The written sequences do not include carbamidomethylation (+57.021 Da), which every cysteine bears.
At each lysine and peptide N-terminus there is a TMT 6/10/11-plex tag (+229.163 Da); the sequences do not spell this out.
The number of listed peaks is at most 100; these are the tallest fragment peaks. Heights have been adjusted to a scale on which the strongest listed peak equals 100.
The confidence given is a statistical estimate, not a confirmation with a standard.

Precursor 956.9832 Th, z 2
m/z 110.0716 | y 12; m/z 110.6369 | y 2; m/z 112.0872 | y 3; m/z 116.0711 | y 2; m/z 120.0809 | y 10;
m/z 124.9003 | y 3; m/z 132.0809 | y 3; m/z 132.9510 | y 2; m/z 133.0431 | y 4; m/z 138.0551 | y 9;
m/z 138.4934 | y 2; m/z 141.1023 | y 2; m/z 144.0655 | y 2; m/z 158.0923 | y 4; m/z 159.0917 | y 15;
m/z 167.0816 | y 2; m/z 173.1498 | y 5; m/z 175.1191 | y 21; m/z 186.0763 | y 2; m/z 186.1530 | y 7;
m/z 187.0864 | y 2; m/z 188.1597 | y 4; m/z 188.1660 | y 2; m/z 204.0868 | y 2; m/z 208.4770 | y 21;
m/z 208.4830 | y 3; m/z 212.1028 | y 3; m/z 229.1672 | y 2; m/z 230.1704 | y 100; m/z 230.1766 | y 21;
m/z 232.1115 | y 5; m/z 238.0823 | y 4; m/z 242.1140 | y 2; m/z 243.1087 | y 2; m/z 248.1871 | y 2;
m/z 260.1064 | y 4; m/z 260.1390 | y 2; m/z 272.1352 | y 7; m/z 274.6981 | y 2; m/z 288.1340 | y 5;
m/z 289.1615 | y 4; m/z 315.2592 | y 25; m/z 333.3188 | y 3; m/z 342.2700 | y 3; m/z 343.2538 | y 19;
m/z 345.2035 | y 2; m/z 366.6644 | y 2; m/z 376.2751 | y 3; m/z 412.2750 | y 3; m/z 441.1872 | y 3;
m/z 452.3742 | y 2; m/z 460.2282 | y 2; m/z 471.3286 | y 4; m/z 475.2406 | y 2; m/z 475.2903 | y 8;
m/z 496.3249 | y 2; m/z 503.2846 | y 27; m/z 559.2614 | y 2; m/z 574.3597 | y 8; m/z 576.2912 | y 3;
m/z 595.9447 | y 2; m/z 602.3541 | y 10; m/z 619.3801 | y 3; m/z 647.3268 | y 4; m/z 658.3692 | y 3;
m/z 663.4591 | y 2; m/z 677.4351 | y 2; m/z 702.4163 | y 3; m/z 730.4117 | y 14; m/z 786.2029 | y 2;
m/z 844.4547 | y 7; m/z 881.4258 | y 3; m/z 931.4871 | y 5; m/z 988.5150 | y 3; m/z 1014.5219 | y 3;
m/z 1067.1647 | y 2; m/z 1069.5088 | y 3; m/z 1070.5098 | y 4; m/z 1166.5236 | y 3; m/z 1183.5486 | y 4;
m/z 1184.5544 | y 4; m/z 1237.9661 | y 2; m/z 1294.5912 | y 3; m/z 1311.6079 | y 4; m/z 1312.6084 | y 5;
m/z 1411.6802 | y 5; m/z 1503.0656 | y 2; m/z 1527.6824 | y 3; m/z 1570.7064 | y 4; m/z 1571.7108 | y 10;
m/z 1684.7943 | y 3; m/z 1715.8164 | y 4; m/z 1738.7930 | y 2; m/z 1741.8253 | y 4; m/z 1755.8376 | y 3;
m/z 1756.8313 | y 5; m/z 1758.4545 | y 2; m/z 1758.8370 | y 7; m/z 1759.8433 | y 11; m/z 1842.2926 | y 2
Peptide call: ICVQNSTFSATWNR (0.99)
Modified residues: only the fixed ones; Theoretical neutral mass: 1911.9464 Da; Precursor mass error: +2.8 ppm; Backbone bonds with an ion: 12 of 13; Protein match: Large ribosomal subunit protein mL37 (MRPL37, Q9BZE1); Protein positions: 202-215; Taxon: Homo sapiens
Peak identities:
- 112.0872: Imm-R-NH3
- 120.0809: Imm-F
- 133.0431: Imm-C(cam)
- 158.0923: y(1)-NH3
- 159.0917: Imm-W
- 175.1191: y(1)
- 230.1704: intact tag
- 272.1352: y(2)-NH3
- 289.1615: y(2)
- 315.2592: a(1)
- 343.2538: b(1)
- 475.2406: y(3)
- 475.2903: a(2)
- 503.2846: b(2)
- 559.2614: y(4)-NH3
- 574.3597: a(3)
- 576.2912: y(4)
- 602.3541: b(3)
- 647.3268: y(5)
- 702.4163: a(4)
- 730.4117: b(4)
- 844.4547: b(5)
- 881.4258: y(7)
- 931.4871: b(6)
- 1014.5219: b(7)-H2O
- 1069.5088: y(9)
- 1070.5098: y(9) isotope
- 1166.5236: y(10)-NH3
- 1183.5486: y(10)
- 1184.5544: y(10) isotope
- 1294.5912: y(11)-NH3
- 1311.6079: y(11)
- 1312.6084: y(11) isotope
- 1570.7064: y(13)

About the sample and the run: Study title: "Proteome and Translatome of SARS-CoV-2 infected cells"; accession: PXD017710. Sampled organism(s): Homo sapiens. Recorded for this sample: run type: fraction series; material: cells; fraction: 7. The sample was digested using trypsin. For these measurements the instrument was Q Exactive HF and fragmentation was done by HCD.